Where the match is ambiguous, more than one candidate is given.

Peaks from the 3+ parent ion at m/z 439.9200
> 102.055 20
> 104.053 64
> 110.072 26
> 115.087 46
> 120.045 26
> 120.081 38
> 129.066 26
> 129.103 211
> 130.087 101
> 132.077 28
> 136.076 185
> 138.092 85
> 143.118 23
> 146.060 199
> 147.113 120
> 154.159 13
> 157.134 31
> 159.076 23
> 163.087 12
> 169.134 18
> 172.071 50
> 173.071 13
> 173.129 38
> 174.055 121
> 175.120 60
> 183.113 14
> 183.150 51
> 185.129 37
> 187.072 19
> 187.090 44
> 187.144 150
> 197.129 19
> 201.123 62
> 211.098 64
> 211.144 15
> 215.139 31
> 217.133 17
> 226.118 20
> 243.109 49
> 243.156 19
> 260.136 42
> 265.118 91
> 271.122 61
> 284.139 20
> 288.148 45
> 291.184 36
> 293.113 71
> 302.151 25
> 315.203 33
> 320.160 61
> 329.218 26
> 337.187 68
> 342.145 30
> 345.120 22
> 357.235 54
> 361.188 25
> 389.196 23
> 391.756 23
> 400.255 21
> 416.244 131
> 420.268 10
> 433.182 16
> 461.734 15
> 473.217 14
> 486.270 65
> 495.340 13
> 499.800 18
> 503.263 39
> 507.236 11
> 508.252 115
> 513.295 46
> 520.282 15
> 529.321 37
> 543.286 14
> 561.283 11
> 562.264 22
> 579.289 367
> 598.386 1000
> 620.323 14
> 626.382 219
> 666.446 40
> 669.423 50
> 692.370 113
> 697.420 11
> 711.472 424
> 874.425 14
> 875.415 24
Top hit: MRKPIIAGNW[Trp->Kynurenin]K
Match confidence: probable
Other candidates: none found
PTMs: oxidation to kynurenine on W10
Calculated mass: 1316.7387 Da
Mass error: -0.4 ppm
Bonds covered: 9 of 10
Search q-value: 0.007
From protein: Triosephosphate isomerase (tpiA, P27876)
Position in protein: 1-11
Protein's organism: Bacillus subtilis
Measured neutral mass: 1316.738 Da
Order not shown by the fragments: M1-R2
Ions assigned:
147.113  y1 +K
337.187  y2 +W[Trp->Kynurenin]
226.118  y3++ +N
508.252  y4 +G
579.289  y5 +A
692.370  y6 +I
288.148  b2 +MR
416.244  b3 +K
513.295  b4 +P
626.382  b5 +I
129.103  y1-H2O
130.087  y1-NH3
320.160  y2-NH3
562.264  y5-NH3
271.122  b2-NH3
598.386  a5
243.109  internal AGN
433.182  internal AGNW[Trp->Kynurenin]
495.340  internal RKPI
104.053  immonium M

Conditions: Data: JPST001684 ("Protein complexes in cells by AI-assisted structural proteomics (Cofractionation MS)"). Sample from Bacillus subtilis subsp. subtilis str. 168. Conditions of this sample: strain: 168. The enzyme used for digestion was trypsin. The instrument was Q Exactive.